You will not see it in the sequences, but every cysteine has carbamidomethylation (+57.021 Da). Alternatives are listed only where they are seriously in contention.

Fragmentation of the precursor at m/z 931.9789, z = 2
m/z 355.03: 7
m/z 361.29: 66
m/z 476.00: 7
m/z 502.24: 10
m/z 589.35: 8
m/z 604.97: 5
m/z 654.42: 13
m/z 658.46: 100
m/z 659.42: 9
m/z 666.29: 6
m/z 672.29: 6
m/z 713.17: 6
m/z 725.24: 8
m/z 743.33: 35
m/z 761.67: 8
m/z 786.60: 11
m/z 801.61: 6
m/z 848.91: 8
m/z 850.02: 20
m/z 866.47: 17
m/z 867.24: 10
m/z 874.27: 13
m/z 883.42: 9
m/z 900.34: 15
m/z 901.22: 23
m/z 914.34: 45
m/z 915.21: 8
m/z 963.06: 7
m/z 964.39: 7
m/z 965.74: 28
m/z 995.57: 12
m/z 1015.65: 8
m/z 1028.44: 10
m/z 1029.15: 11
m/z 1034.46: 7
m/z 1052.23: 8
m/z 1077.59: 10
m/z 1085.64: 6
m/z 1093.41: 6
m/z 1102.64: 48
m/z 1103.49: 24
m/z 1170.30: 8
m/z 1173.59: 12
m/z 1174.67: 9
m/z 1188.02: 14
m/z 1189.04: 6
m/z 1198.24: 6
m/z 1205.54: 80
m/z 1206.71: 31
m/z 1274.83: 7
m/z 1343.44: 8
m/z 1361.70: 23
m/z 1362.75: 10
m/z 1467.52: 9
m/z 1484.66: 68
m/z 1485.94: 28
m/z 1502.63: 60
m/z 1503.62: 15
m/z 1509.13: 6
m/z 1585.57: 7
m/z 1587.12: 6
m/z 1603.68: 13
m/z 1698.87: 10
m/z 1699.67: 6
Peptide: (+26)-SQIFSTASDNQPTVTIK
Conf.: fairly confident, 90%
Mods: an acetaldehyde adduct on the N-terminus | Theoretical neutral mass: 1861.9422 Da | Cleavages seen: 11 of 16 | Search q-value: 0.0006 | Source protein: Endoplasmic reticulum chaperone BiP (HSPA5, P11021) | Position in protein: 448-464 | Measured neutral mass: 1861.943 Da | Order not fixed by the main ion series: S1-I3, P12-V14, I16-K17
Labelled peaks:
m/z 355.03: b3
m/z 361.29: y3
m/z 502.24: b4
m/z 589.35: b5
m/z 658.46: y6
m/z 659.42: y6 13C
m/z 672.29: b6-H2O
m/z 743.33: b7-H2O
m/z 786.60: y7
m/z 866.47: y16-H2O^2+
m/z 883.42: y8-NH3
m/z 900.34: y8
m/z 1015.65: y9
m/z 1077.59: b10
m/z 1085.64: y10-NH3
m/z 1102.64: y10
m/z 1103.49: y10 13C
m/z 1173.59: y11
m/z 1174.67: y11 13C
m/z 1205.54: b11
m/z 1206.71: b11 13C
m/z 1274.83: y12
m/z 1361.70: y13
m/z 1362.75: y13 13C
m/z 1484.66: b14-H2O
m/z 1502.63: b14
m/z 1503.62: b14 13C
m/z 1585.57: b15-H2O
m/z 1603.68: b15
m/z 1698.87: b16-H2O

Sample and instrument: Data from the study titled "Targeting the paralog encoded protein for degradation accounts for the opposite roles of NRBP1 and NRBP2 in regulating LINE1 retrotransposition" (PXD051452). Species of origin: Homo sapiens. The protein sample was treated with trypsin for digestion. The fragment scans are low resolution (about ±0.5 m/z).